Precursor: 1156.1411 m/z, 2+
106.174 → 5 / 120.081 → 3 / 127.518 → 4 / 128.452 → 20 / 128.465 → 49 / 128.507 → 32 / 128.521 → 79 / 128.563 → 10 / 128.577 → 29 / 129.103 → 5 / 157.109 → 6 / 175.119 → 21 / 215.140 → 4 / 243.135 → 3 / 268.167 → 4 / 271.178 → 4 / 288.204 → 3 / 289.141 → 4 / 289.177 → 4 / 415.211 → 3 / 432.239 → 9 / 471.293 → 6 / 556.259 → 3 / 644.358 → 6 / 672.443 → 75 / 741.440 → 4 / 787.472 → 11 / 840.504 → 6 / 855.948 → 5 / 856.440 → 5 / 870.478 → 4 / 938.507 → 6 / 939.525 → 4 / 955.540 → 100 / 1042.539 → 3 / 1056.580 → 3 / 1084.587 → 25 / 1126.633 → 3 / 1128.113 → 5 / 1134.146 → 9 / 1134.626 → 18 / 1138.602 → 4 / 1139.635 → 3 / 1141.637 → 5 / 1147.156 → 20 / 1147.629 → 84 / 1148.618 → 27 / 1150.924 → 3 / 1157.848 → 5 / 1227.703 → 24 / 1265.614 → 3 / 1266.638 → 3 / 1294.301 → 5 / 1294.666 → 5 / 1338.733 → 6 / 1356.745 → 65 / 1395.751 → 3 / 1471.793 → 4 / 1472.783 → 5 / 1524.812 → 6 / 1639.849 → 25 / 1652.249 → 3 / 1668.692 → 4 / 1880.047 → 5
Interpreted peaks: imm(F) (120.081), y1-H2O (157.109), y1 (175.119), internal TI (215.140), internal IE (243.135), y2-NH3 (271.178), y2 (288.204), b3-NH3 (415.211), b3 (432.239), y4-NH3 (471.293), y6 (672.443), b6 (741.440), y7 (787.472), b7 (840.504), b15^2 (855.948), b8-NH3 (938.507), b8 (955.540), b9 (1084.587), prec-H2O^2 (1147.156), prec-NH3^2 (1147.629), y11 (1227.703), y12-H2O (1338.733), y12 (1356.745), b12 (1395.751), y13 (1471.793), b13 (1524.812), b14 (1639.849), y17 (1880.047)
Candidate sequences:
1. RFQPVLVDEPTIEDAISILR - confident, 99%
Modified residues: none | Formula: C104H171N27O32 | Monoisotopic mass: 2310.2583 Da | Intensity explained: 58% | Source protein: Chaperone protein ClpB (clpB, Q72AW6) | Protein's organism: Nitratidesulfovibrio vulgaris | Precursor neutral mass: 2310.268 Da

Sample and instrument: Species listed for the study: Nitratidesulfovibrio vulgaris str. Hildenborough and Methanococcus maripaludis S2. Recorded for this sample: material: whole cells; medium: CCMA medium, anaerobic, 37 °C; time: stationary phase. The protease here was trypsin. MS2 spectra: HCD, acquired on Orbitrap Exploris 480.